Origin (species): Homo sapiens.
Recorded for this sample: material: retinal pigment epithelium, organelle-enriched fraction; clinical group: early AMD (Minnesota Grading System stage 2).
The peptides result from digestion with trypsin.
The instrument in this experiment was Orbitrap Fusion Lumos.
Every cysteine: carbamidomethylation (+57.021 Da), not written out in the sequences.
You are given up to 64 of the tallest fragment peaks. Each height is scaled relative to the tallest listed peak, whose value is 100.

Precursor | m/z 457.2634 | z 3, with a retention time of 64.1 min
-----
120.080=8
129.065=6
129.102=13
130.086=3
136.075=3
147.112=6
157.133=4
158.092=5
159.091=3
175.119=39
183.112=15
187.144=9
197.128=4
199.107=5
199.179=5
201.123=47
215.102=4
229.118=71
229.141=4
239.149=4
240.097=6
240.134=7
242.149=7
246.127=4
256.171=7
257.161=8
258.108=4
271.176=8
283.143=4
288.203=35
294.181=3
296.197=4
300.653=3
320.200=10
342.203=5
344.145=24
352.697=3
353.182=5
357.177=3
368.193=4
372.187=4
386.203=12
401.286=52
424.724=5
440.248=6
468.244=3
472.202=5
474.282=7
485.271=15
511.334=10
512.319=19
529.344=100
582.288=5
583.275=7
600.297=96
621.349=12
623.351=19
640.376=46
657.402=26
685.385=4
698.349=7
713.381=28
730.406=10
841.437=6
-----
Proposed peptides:
1. KQEVDLQQLIR [almost certain]
PTMs: none; Chemical formula: C59H104N18O19; Theoretical neutral mass: 1368.7725 Da; Mass error: -3.0 ppm; Backbone bonds with an ion: 10 of 10; Taxon: Homo sapiens; Stretches of unproven order: none
Identified fragments: 120.08 b2-H2O 2+; 158.09 y1-NH3; 175.12 y1; 201.12 int EV-CO; 215.10 int VD; 229.12 int EV; 239.15 b2-H2O; 240.10 int QE-H2O; 240.13 b2-NH3; 242.15 int LQ; 257.16 b2; 258.11 int QE; 271.18 y2-NH3; 288.20 y2; 300.65 b5 2+; 344.15 int EVD; 357.18 int QEV; 368.19 b3-H2O; 386.20 b3; 401.29 y3; 468.24 b4-NH3; 472.20 int QEVD; 485.27 b4; 511.33 y4-H2O; 512.32 y4-NH3; 529.34 y4; 582.29 b5-H2O; 583.28 b5-NH3; 600.30 b5; 621.35 y10 2+; 640.38 y5-NH3; 657.40 y5; 685.39 a6; 713.38 b6; 841.44 b7